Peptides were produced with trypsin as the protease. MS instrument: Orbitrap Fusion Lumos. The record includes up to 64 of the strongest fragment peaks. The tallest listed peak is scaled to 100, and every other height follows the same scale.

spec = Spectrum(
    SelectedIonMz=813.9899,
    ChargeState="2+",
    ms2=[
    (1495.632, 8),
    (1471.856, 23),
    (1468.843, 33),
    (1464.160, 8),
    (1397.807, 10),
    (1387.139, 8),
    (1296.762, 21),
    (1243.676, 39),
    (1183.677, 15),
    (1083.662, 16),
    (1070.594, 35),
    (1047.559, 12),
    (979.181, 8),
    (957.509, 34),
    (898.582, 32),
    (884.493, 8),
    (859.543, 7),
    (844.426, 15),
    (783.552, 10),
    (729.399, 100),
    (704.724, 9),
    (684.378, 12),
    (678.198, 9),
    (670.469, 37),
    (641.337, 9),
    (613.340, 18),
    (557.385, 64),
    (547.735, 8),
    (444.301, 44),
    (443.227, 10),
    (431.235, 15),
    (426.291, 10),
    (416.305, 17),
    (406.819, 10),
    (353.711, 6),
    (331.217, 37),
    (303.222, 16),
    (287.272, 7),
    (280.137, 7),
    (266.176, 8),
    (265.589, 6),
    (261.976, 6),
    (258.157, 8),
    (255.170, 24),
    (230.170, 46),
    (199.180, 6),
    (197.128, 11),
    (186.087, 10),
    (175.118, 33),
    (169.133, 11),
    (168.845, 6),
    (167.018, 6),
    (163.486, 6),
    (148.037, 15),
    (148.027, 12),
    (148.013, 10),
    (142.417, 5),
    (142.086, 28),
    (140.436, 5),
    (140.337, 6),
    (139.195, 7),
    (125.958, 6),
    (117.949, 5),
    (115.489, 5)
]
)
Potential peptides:
1. [+229.1629]-TLLIIDANLGQAR (99%)
PTMs: a TMT 6/10/11-plex tag on the N-terminus | Elemental formula: C69[13C]4H128N19[15N]O21 | Error: -0.9 ppm | Matched intensity: 57% | Bonds covered: 9 of 12 | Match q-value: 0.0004 | Observed mass: 1625.965 Da | Residues whose order the peaks leave open: A7-N8, G10-A12
Explained peaks: {"175.118": "y1", "186.087": "int AN", "230.170": "intact tag", "303.222": "a1", "331.217": "b1", "416.305": "a2", "426.291": "b2-H2O", "431.235": "y4", "444.301": "b2", "557.385": "b3", "641.337": "y6-NH3", "670.469": "b4", "729.399": "y7", "783.552": "b5", "844.426": "y8", "898.582": "b6", "957.509": "y9", "1070.594": "y10", "1083.662": "b8", "1183.677": "y11", "1296.762": "y12"}